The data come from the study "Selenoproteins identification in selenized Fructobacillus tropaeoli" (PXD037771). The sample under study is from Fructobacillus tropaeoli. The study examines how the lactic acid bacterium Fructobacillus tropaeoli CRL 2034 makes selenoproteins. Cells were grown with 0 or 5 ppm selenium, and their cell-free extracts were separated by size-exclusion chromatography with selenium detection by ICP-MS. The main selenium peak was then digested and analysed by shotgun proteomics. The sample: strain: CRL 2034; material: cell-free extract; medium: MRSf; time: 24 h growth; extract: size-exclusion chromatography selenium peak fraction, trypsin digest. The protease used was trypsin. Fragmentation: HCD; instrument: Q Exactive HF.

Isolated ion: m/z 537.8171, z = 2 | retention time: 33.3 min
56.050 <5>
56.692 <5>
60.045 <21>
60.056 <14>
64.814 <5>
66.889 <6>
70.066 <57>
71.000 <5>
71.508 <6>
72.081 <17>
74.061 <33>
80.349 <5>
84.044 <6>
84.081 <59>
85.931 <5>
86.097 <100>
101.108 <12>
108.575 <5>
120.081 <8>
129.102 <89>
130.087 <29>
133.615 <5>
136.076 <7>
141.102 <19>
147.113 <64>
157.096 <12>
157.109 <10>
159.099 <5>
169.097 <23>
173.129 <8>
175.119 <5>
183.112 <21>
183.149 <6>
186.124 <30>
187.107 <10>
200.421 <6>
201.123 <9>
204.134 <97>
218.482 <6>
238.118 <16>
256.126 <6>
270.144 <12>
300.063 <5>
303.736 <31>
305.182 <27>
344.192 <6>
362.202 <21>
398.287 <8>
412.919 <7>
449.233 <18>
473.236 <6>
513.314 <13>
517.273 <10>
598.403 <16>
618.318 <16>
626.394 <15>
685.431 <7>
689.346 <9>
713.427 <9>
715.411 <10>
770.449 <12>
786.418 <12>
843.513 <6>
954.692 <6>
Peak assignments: 147.113 y1 | 204.134 y2 | 305.182 y3 | 362.202 y4 | 449.233 y5 | 513.314 b5 | 626.394 b6 | 713.427 b7 | 770.449 b8 | 129.102 y1-H2O | 130.087 y1-NH3 | 186.124 y2-H2O | 187.107 y2-NH3 | 344.192 y4-H2O | 598.403 a6 | 685.431 a7 | 60.045 imm(S) | 72.081 imm(V) | 74.061 imm(T) | 84.081 imm(K-NH3) | 86.097 imm(L/I) | 101.108 imm(K)
Shortlist:
- RLGVSLSGTGK, probability 0.99
Chemical formula: C45H83N15O15; Monoisotopic mass: 1073.6193 Da; Error: +0.3 ppm; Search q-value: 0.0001; Order not shown by the fragments: R1-S5